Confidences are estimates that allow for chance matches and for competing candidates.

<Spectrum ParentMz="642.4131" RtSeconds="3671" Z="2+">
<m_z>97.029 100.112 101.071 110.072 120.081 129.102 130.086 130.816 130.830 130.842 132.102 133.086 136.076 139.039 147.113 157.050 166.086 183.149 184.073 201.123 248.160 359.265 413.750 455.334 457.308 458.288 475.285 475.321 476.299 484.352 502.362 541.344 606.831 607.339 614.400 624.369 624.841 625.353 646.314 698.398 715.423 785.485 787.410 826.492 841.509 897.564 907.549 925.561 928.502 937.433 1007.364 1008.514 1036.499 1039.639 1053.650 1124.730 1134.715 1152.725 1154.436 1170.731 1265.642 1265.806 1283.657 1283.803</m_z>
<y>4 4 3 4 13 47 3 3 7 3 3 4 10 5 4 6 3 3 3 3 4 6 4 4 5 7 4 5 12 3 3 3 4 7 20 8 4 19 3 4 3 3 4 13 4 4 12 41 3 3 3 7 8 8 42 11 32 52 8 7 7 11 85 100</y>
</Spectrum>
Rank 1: IPRSPFKVKVL (prob. 0.99)
Molecular formula: C62H106N16O13 | Calculated mass: 1282.8125 Da | Bonds covered: 6 of 10 | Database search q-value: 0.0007 | From protein: Filamin-B (FLNB, O75369) | Location: 1502-1512 | Taxon: Homo sapiens
Annotated peaks: 120.081 imm. F, 132.102 y1, 183.149 a2, 359.265 y3, 413.750 b7^2+, 455.334 internal KVKV, 698.398 b6, 826.492 b7, 897.564 a8, 907.549 b8-18, 925.561 b8, 1053.650 b9, 1124.730 a10, 1134.715 b10-18, 1152.725 b10, 1170.731 y10

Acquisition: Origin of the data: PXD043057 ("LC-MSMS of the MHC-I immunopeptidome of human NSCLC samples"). Organism of origin: Homo sapiens. Proteolytic digestion was not part of the sample preparation. The spectra were recorded on orbitrap.